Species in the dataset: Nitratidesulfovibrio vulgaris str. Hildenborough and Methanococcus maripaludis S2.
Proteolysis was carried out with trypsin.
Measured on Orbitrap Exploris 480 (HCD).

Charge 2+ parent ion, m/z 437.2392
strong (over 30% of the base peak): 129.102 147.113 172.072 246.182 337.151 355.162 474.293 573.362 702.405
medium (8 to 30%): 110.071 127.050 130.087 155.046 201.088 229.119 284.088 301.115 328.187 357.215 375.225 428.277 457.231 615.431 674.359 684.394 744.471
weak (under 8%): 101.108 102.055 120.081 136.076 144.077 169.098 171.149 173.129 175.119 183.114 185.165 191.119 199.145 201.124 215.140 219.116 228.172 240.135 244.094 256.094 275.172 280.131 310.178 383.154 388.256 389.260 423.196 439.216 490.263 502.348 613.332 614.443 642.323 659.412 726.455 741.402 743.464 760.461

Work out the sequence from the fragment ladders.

Neutral mass 872.464 Da (precursor m/z 437.2392, 2+).

y series read C-terminus first; origin at water plus a proton (19.018):
y1 147.113: +128.095 = K
y2 246.182: +99.069 = V
y3 375.225: +129.043 = E
y4 474.293: +99.068 = V
y5 573.362: +99.069 = V
y6 702.405: +129.043 = E
The whole peptide (MH+) lies 171.07 above the last y ion, matching a gap (could be G + N, in either order)

From the N-terminus, the b series, with one proton (1.007) as its origin:
b2 172.072: +171.065 = a gap (could be G + N, in either order)
b3 301.115: +129.043 = E

What the steps support is [171.065 Da]EVVEVK; they leave the rest open.

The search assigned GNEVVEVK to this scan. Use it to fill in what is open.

GN accounts for the 171.065 gap (calc. 171.064).
The peptide's calculated mass is 872.460 Da.

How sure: near certain
Explained peaks: 101.108: immonium K, 102.055: immonium E, 129.102: y1-H2O, 130.087: y1-NH3, 144.077: a2, 147.113: y1, 155.046: b2-NH3, 171.149: int(VV-CO), 172.072: b2, 199.145: int(VV), 201.124: int(EV-CO), 228.172: y2-H2O, 229.119: int(EV), 244.094: int(NE), 246.182: y2, 284.088: b3-NH3, 301.115: b3, 310.178: int(EVV-H2O), 328.187: int(EVV), 357.215: y3-H2O, 375.225: y3, 383.154: b4-NH3, 457.231: int(EVVE), 474.293: y4, 573.362: y5, 684.394: y6-H2O, 702.405: y6